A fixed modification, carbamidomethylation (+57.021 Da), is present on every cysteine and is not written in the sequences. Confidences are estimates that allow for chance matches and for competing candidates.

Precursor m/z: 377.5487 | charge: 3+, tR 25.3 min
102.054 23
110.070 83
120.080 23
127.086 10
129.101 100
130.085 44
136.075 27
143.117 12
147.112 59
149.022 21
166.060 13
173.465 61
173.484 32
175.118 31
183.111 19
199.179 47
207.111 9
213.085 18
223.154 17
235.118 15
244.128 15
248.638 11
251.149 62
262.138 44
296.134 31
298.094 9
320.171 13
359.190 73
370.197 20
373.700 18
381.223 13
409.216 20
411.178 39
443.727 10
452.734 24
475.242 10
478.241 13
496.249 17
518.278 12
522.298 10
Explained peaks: [(129.101, "y1-H2O"), (110.070, "H immonium"), (359.190, "y3"), (251.149, "int(HL)"), (147.112, "y1"), (199.179, "a2"), (262.138, "y2"), (130.085, "y1-NH3"), (296.134, "int(GTH)"), (452.734, "y8(2+)"), (409.216, "int(LGTH)"), (373.700, "y6(2+)"), (213.085, "int(PD)"), (496.249, "y4"), (223.154, "int(HL-CO)"), (235.118, "int(HP)"), (244.128, "y2-H2O"), (478.241, "y4-H2O"), (443.727, "y8-H2O(2+)"), (522.298, "b5")]
Peptide: LLGTHLHPDK [very strong, 99%]
Mods: none
Chemical formula: C51H83N15O14
Theoretical neutral mass: 1129.6244 Da
Precursor mass error: -0.1 ppm
Bonds covered: 7 of 9
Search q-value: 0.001
Residues whose order the peaks leave open: G3-T4

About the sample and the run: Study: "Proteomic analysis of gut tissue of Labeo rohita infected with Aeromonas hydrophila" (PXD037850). The sample comes from Labeo rohita. Conditions of this sample: material: intestine tissue; treatment: vehicle (PBS injection); time: 48 hours post infection. The digestion used trypsin. MS2 spectra: HCD, acquired on Orbitrap Fusion.